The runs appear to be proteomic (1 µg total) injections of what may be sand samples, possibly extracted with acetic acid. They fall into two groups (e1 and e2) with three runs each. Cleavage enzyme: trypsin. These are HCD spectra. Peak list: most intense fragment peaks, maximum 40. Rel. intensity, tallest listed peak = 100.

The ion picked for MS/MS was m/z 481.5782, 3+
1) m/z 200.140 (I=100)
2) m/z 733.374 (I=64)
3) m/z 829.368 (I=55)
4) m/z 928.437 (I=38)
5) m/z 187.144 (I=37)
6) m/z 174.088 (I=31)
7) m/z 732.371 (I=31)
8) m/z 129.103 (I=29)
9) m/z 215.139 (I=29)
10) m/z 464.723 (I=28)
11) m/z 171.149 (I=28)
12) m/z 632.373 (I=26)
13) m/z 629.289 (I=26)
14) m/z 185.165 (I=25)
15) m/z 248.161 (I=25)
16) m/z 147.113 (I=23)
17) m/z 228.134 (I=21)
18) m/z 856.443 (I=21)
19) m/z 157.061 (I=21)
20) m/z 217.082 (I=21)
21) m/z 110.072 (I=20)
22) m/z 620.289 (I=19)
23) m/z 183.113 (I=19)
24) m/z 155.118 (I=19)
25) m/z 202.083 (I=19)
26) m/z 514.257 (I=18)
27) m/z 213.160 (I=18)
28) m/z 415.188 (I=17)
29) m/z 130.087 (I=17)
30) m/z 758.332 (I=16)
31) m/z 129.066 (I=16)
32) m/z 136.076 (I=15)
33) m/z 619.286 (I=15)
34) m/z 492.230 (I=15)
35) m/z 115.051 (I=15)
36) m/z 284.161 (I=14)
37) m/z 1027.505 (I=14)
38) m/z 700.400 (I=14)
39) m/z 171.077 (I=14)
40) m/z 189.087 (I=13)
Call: NSTLVVAEHDETK (99%)
Mods: none
Elemental formula: C60H99N17O24
Precursor error: +5.5 ppm
Explained intensity: 39%
Order taken from the database: N1-S2, T3-L4, D10-E11
Peak annotations: imm. H (110.072), y1-18 (129.103), y1-17 (130.087), y1 (147.113), a2 (174.088), b2 (202.083), y2 (248.161), y7^2 (415.188), y8^2 (464.723), y4 (492.230), y9^2 (514.257), y5 (629.289), y6 (758.332), y7 (829.368), y8 (928.437), y9 (1027.505)